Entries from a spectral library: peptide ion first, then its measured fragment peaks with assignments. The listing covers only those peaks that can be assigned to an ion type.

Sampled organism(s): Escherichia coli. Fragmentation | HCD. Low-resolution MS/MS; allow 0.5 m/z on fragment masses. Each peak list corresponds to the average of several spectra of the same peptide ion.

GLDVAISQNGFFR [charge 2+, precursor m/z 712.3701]
143.07 21 a2
157.10 4 y1-H2O
171.14 21 b2
175.07 11 y1
286.12 60 b3
322.29 6 y2
357.14 19 a4
385.22 10 b4
386.21 3 b4 isotope
428.24 12 a5 or y7++
452.33 3 y3-NH3
456.26 24 b5
526.30 8 y4
541.38 3 a6
569.20 3 b6
640.30 13 y5
703.44 5 prec-H2O++
751.35 4 y6-NH3
756.46 9 a8
768.34 18 y6
769.45 4 y6 isotope
838.49 10 y7-NH3
855.44 100 y7
856.46 17 y7 isotope
951.58 5 y8-NH3
968.53 74 y8
969.47 14 y8 isotope
1021.52 4 y9-H2O
1022.48 5 y9-NH3
1039.52 91 y9
1040.50 16 y9 isotope
1138.63 10 y10
1139.55 3 y10 isotope
1253.62 10 y11
1254.61 4 y11 isotope
Match confidence: high, 99%

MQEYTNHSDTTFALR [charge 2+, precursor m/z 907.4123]
175.16 22 y1
260.21 32 b2
389.15 24 b3
607.28 23 y5
713.41 18 y12++
777.89 17 y13++
806.46 16 y7-NH3
823.54 22 y7
898.70 100 prec-H2O++
910.52 48 y8
1047.59 55 y9
1144.67 19 y10-NH3
1161.74 19 y10
1262.47 37 y11
1425.63 35 y12
Match confidence: high, 99%